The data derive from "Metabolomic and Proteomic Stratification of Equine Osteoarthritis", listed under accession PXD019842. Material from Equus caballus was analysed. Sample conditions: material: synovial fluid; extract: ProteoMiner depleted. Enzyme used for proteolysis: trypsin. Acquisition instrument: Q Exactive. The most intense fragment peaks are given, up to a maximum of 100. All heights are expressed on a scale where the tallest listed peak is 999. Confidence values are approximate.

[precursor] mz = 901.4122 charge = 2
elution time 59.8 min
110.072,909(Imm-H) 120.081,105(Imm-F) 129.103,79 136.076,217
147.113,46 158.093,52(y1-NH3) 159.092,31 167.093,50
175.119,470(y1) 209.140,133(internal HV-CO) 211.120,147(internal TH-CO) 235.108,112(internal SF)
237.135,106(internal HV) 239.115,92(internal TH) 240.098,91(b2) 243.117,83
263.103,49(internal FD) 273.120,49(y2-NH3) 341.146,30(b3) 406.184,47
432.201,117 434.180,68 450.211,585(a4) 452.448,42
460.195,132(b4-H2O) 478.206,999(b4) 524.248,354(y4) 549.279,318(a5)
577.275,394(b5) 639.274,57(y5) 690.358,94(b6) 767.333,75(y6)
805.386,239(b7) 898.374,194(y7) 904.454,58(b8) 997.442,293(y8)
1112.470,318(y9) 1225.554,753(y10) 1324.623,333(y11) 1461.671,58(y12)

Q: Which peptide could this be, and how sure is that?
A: (-17.03)-QQTHVLDVMQDSFDR, probability 0.99

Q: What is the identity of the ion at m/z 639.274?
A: The ion y5 gives the peak at m/z 639.274; it corresponds to the last 5 residues (DSFDR), charge 1+.

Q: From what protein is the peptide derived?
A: Clusterin (CLU, Q29482), residues 167 to 181.